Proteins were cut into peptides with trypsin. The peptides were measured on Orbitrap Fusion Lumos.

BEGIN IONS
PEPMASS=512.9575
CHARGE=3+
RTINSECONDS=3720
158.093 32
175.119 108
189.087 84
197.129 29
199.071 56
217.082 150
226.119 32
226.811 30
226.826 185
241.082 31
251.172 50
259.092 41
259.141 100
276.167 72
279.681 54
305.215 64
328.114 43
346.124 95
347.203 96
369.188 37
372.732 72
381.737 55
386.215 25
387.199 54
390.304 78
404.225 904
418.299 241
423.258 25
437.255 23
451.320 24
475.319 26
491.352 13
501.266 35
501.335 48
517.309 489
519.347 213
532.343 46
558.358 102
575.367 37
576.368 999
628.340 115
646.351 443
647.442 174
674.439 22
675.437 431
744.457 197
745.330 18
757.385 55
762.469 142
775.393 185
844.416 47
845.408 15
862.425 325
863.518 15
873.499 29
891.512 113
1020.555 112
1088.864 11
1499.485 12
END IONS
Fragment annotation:
y1	175.119
y2	276.167
y3	347.203
y4	404.225
y5	517.309
y6	646.351
y7	775.393
y8	862.425
b1	418.299
b2	519.347
b3	576.368
b4	675.437
b5	762.469
b6	891.512
b7	1020.555
y1-NH3	158.093
y2-NH3	259.141
y4-H2O	386.215
y4-NH3	387.199
y6-H2O	628.340
y7-H2O	757.385
y8-H2O	844.416
y8-NH3	845.408
b2-H2O	501.335
b3-H2O	558.358
b5-H2O	744.457
b6-H2O	873.499
a1	390.304
a2	491.352
a4	647.442
a6	863.518
internal-SE-CO	189.087
internal-SE-H2O	199.071
internal-SE	217.082
internal-EE-H2O	241.082
internal-EE	259.092
internal-SEE-H2O	328.114
internal-SEE	346.124
intact tag	305.215
Possible peptides:
1) (tmtpro)-LTGVSEELGATR (prob. 99%)
Error: +1.8 ppm
Cleavages seen: 11 of 11
Residues the ladder does not order: none